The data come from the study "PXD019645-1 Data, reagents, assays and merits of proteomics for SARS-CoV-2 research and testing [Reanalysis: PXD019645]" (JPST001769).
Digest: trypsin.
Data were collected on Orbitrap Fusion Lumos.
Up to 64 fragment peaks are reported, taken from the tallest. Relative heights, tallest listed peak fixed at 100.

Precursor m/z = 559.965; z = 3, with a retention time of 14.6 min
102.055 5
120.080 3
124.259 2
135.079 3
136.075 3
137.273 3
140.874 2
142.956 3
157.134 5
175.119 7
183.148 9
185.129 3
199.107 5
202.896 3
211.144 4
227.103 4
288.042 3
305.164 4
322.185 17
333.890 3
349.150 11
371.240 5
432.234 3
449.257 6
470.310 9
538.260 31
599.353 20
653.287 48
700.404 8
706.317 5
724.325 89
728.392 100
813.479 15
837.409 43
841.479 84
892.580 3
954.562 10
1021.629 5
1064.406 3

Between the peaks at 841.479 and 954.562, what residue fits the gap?
Here the gap is 113.083, a match for leucine or isoleucine (L/I) with its residue mass of 113.084.

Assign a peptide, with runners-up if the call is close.
  RTIVEELLADSEFR | 99%

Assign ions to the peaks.
- 175.119: y1 +R
- 322.185: y2 +F
- 538.260: y4 +SE
- 653.287: y5 +D
- 724.325: y6 +A
- 837.409: y7 +L
- 371.240: b3 +RTI
- 470.310: b4 +V
- 599.353: b5 +E
- 728.392: b6 +E
- 841.479: b7 +L
- 954.562: b8 +L
- 305.164: y2-NH3
- 706.317: y6-H2O
- 813.479: a7
- 157.134: internal LA-CO
- 185.129: internal LA
- 102.055: Imm-E
- 120.080: Imm-F

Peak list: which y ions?
y1, y2, y4, y5, y6 and y7.

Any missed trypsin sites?
After R1; 1 in total.

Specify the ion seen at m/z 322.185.
m/z 322.185 is assigned as y2, that is, the last 2 residues (FR), charge 1+.

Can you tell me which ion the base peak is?
The peak at m/z 728.392 is the ion b6, which here means the first 6 residues (RTIVEE), charge 1+.